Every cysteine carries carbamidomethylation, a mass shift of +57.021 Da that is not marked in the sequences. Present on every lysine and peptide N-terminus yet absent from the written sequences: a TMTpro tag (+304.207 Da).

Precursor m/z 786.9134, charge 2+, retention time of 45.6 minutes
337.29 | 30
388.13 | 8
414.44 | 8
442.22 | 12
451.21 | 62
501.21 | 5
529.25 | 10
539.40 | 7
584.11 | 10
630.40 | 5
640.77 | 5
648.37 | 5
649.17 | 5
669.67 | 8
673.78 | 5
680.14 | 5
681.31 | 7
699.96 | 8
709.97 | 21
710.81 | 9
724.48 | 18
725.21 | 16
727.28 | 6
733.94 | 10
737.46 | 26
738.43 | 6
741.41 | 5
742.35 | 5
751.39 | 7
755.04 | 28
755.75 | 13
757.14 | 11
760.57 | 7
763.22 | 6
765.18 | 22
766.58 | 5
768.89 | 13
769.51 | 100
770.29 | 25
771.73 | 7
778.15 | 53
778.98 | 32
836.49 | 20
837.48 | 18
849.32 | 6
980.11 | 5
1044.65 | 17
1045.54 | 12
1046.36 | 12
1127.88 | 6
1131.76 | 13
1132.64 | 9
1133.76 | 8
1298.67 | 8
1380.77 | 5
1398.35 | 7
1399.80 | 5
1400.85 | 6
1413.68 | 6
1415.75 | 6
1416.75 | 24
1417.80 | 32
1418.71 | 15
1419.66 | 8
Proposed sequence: HSHAVSTAAMTR
Assignment confidence: high
Mods: only the fixed ones
Molecular formula: C59[13C]7H110N20[15N]2O20S
Calculated mass: 1571.8163 Da
Intensity explained: 23%
Backbone bonds with an ion: 4 of 11
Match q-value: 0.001
Order not fixed by the main ion series: H3-A9, M10-T11
Ions assigned: [(414.44, "a1"), (442.22, "b1"), (529.25, "b2"), (584.11, "b9^2+"), (648.37, "b3-H2O"), (699.96, "b11^2+"), (737.46, "b4 or y7"), (778.15, "p-H2O^2+"), (836.49, "y8 or b5"), (1044.65, "y10"), (1045.54, "y10 M+1"), (1131.76, "y11"), (1132.64, "y11 M+1"), (1380.77, "b11-H2O")]

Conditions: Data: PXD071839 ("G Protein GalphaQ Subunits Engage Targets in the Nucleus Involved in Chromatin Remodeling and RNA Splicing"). The material is from Homo sapiens. The sample: strain: HEK293A; material: cells; extract: streptavidin pulldown of biotinylated proteins; multiplexed conditions: Galphaq(Q209L)-TurboID, Galphaq(wild type)-TurboID, TurboID-CaaX control. For digestion, trypsin was used. Run on Orbitrap Fusion, fragmented with CID. Fragment tolerance: 0.5 m/z.